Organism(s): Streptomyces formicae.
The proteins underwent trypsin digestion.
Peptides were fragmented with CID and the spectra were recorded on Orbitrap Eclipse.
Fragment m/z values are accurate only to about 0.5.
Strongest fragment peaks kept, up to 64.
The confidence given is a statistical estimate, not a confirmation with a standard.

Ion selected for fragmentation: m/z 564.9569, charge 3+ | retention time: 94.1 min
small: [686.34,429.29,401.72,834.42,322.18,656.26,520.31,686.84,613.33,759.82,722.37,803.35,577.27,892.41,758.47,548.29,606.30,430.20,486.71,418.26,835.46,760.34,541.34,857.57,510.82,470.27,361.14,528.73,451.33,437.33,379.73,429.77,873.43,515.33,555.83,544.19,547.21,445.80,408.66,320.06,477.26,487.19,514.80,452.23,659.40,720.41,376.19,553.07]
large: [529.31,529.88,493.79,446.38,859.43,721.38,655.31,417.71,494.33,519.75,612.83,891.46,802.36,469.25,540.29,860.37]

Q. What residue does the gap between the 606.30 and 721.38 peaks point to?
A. Gap of 115.08 observed, consistent with residue mass 115.03 for aspartate (D).

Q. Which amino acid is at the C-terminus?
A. Arginine, R.

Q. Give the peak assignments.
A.
y2 322.18
y6²⁺ 401.72
b5²⁺ 417.71
b6²⁺ 446.38
y3 469.25
y3 iso1 470.27
y8²⁺ 486.71
b7²⁺ 519.75
y4 540.29
y4 iso1 541.34
b8²⁺ 577.27
b3 606.30
b9²⁺ 612.83
y5 655.31
y5 iso1 656.26
b10²⁺ 686.34
b4 721.38
b4 iso1 722.37
y6 802.36
y6 iso1 803.35
b5 834.42
b5 iso1 835.46
y7 859.43
y7 iso1 860.37
b6-H2O 873.43
b6 891.46
b6 iso1 892.41

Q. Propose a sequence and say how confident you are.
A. [+304.2071]-ATEDLGFDAFFR, probability 0.99

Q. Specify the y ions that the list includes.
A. y2, y3, y4, y5, y6, y7 and y8.